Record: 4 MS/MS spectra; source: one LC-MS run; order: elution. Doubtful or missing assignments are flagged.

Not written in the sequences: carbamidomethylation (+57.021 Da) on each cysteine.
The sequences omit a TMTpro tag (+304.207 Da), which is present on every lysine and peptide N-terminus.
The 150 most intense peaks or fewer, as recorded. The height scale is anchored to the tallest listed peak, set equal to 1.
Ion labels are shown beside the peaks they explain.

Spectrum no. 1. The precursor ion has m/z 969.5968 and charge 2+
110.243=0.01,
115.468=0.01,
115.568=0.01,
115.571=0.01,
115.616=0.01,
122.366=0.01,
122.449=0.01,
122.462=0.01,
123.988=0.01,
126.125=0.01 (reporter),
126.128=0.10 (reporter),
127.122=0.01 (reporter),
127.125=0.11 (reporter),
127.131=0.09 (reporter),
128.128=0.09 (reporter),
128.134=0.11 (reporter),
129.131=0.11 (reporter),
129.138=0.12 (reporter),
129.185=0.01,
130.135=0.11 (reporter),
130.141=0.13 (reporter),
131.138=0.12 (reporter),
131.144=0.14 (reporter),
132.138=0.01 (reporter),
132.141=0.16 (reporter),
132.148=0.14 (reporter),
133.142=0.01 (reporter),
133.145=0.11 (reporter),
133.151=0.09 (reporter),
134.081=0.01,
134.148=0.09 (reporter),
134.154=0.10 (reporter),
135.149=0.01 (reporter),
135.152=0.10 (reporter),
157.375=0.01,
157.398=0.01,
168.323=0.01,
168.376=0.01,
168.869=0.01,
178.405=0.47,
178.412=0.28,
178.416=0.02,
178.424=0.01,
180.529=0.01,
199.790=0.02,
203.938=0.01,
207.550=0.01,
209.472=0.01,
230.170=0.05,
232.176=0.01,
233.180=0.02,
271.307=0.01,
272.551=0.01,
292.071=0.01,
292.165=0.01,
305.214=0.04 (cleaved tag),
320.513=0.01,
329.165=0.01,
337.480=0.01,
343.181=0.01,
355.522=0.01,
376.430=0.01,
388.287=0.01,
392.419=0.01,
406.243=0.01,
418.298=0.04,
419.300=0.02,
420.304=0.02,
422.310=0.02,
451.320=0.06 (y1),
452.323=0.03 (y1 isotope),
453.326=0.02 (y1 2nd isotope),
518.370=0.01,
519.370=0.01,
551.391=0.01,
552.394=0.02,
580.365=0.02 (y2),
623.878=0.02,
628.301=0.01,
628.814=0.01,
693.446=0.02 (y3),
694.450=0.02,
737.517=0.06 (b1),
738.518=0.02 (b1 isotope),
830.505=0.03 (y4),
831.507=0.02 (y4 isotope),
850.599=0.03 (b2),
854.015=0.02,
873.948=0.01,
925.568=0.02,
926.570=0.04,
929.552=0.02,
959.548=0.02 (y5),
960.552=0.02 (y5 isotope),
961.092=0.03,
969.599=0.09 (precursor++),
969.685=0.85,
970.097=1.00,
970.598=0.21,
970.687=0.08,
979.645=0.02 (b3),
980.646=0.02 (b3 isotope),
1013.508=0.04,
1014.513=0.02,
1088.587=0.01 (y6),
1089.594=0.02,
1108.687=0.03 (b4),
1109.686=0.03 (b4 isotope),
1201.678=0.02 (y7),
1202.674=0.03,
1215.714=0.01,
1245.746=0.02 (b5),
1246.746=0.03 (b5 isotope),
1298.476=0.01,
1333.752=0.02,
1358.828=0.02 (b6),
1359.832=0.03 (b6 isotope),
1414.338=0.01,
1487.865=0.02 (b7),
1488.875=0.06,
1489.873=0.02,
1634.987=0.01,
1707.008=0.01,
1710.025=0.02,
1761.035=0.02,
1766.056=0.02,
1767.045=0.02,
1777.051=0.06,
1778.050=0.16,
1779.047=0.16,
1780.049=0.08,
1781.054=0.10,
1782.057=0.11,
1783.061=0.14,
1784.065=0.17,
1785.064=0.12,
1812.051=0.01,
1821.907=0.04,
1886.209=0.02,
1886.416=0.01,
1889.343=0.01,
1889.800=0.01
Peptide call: KLEEHLEK
Chance of being right: 90%
Molecular formula: C69[13C]21H151N15[15N]6O24 | Explained intensity: 35% | Backbone bonds with an ion: 7 of 7 | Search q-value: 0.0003 | Species: Homo sapiens

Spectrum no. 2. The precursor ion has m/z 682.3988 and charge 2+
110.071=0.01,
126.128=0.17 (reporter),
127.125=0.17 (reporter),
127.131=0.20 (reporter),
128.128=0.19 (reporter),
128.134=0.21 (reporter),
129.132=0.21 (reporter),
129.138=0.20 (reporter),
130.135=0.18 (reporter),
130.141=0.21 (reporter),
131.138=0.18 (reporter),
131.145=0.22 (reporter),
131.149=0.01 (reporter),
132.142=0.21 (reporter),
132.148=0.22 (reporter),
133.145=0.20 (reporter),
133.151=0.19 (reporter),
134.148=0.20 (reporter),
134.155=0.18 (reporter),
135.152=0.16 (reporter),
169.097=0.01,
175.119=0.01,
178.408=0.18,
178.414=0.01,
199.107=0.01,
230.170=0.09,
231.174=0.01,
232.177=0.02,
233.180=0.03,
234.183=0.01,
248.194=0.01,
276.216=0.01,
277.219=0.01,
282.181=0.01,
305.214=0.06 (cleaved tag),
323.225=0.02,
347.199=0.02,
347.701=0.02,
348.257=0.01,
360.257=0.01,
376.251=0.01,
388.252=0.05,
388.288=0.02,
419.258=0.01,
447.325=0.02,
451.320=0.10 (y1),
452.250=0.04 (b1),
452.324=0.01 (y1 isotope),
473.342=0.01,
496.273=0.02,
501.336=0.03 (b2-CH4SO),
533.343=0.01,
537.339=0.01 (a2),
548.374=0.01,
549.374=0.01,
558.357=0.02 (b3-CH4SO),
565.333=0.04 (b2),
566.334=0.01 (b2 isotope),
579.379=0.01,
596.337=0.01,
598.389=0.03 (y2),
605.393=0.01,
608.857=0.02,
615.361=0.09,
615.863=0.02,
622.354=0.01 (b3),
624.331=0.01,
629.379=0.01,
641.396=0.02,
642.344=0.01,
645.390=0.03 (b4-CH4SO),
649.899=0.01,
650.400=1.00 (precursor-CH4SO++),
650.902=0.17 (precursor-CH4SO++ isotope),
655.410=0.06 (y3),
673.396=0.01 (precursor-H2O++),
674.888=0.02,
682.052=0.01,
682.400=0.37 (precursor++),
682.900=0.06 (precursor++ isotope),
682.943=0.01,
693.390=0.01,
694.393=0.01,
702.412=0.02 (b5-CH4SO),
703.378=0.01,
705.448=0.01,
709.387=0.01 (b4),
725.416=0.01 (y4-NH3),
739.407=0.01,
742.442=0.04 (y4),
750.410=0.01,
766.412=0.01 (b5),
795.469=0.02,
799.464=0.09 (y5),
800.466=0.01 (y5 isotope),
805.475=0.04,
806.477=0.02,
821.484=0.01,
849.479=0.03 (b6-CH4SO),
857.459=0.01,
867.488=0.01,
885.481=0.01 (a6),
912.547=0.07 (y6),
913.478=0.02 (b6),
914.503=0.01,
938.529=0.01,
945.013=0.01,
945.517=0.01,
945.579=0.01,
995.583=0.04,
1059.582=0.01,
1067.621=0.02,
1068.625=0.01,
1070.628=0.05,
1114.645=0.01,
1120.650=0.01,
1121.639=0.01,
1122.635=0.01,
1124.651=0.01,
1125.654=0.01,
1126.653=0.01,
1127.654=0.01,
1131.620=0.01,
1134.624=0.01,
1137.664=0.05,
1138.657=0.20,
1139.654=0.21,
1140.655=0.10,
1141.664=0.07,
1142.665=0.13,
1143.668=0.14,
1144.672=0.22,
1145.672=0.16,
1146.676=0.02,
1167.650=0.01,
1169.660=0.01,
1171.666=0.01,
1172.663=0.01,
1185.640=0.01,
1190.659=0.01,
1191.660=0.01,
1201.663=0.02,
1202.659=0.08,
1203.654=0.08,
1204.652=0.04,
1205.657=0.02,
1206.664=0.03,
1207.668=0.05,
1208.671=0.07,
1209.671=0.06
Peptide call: M[+15.9949]LGSGFK
Chance of being right: 90%
Molecular formula: C49[13C]14H104N10[15N]4O16S | Explained intensity: 65% | Backbone bonds with an ion: 6 of 6 | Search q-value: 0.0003 | Species: Homo sapiens

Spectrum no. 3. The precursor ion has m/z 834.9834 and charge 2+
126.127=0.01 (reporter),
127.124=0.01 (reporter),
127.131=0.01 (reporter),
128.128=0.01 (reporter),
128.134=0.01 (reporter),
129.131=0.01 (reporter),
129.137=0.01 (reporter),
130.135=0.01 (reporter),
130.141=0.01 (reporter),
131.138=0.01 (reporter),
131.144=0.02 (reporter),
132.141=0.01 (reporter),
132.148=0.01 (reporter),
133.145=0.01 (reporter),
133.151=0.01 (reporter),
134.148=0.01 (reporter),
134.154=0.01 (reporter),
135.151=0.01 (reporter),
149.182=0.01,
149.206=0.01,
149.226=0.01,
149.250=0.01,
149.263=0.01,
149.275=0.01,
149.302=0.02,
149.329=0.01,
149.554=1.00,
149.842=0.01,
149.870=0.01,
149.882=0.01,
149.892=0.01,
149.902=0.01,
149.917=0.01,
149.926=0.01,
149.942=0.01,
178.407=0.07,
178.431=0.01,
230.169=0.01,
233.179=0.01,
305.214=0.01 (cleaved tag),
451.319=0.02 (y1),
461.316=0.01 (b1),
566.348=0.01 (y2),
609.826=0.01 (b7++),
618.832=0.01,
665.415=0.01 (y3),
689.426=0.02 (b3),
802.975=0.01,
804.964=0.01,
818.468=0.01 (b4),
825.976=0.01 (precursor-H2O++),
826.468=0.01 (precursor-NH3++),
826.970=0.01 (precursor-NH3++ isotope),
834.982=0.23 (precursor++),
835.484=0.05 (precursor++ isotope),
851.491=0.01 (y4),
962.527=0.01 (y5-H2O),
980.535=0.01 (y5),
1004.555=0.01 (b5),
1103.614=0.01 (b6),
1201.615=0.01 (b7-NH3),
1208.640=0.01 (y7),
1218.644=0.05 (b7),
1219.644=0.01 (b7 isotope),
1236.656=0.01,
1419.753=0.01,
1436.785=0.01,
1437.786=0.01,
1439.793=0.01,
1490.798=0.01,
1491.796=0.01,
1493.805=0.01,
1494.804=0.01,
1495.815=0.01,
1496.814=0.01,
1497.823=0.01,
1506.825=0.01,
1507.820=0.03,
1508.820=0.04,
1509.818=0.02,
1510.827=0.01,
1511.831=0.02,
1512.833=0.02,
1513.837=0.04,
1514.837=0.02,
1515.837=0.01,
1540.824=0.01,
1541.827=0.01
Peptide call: RLDEWVDK
Chance of being right: 75%

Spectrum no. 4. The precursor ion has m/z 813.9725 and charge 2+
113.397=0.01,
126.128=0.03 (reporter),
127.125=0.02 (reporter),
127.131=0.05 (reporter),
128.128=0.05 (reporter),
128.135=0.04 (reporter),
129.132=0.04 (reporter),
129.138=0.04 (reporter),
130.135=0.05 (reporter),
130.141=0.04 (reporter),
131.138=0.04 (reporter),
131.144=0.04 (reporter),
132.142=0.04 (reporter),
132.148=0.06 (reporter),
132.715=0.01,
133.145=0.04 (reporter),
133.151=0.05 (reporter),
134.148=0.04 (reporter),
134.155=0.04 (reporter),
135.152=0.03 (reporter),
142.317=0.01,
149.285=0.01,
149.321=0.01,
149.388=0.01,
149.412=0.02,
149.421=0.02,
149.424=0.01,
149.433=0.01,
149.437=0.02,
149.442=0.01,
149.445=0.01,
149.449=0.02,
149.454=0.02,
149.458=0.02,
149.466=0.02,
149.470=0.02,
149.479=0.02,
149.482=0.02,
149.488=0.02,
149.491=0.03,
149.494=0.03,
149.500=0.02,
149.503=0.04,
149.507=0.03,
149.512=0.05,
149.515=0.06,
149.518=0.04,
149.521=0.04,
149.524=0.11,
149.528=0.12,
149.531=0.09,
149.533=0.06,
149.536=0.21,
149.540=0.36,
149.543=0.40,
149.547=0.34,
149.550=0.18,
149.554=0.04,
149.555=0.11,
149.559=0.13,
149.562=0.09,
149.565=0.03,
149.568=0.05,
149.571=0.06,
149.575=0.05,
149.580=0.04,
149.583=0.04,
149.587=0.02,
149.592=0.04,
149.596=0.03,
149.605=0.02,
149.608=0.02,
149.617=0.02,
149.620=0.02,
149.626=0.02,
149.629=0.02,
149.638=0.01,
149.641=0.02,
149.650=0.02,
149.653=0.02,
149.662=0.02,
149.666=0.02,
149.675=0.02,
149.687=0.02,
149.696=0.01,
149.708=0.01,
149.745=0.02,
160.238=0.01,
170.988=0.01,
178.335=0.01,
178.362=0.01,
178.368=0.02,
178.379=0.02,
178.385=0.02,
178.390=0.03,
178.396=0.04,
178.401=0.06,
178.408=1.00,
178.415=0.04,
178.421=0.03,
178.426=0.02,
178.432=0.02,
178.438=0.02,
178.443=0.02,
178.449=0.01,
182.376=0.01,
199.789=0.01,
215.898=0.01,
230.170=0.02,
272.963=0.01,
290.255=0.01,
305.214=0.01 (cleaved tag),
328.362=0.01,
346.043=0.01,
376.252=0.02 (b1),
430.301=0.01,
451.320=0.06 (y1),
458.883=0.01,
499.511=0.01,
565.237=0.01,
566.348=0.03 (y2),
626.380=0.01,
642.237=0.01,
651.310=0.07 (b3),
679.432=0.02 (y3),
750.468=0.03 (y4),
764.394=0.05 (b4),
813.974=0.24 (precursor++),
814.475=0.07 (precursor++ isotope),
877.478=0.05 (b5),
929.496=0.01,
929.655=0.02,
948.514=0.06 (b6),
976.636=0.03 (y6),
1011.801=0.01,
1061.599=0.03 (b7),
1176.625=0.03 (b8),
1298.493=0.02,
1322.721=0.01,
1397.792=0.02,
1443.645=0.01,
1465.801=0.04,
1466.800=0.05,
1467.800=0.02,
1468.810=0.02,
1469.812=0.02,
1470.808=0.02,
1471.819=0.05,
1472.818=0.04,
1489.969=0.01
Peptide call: ACDILAIDK
Chance of being right: 90%
Molecular formula: C59[13C]14H125N13[15N]4O21S | Explained intensity: 22% | Backbone bonds with an ion: 7 of 8 | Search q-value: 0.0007 | Species: Homo sapiens

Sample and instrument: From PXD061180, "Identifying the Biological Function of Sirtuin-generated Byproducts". Sampled organism(s): Homo sapiens. Conditions of this sample: strain: HCT116; material: cell lysate; extract: soluble fraction after 48-58 °C heat gradient; multiplexed treatments: water control, O-acetyl-ADP-ribose, ADP-ribose, nicotinamide, NAD, AMP (1 mM each). Cleavage enzyme: trypsin. Which instrument and fragmentation? Orbitrap Fusion Lumos and HCD.